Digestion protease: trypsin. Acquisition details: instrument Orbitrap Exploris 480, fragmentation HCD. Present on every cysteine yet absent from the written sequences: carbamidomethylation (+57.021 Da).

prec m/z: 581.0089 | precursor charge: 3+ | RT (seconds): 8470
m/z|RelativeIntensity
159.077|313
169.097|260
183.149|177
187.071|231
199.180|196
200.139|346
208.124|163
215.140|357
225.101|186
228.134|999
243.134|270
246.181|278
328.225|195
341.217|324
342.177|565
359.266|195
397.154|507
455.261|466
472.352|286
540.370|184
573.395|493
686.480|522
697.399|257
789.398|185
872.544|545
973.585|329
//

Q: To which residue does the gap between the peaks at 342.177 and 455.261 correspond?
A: With a residue mass of 113.084, leucine or isoleucine (L/I) matches the gap of 113.084.

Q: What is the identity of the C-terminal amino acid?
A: Lysine, K.

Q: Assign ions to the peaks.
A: {"246.181": "y2", "359.266": "y3", "472.352": "y4", "573.395": "y5", "686.480": "y6", "872.544": "y8", "973.585": "y9", "228.134": "b2", "342.177": "b3", "455.261": "b4", "200.139": "a2", "159.077": "int. TG", "187.071": "int. GE", "215.140": "int. LT", "243.134": "int. IE", "328.225": "int. LTL", "341.217": "int. NLI"}

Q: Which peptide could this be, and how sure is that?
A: VQNLIEATGELTLIVK
Confidence: 99%
Could also be: none

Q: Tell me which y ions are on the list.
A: y2, y3, y4, y5, y6, y8 and y9.

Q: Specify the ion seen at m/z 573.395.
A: At m/z 573.395: y5, corresponding to the last 5 residues (TLIVK), charge 1+.

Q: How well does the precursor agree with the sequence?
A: Theoretical m/z 581.0084; mass error +0.9 ppm.

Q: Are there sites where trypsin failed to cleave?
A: No, none.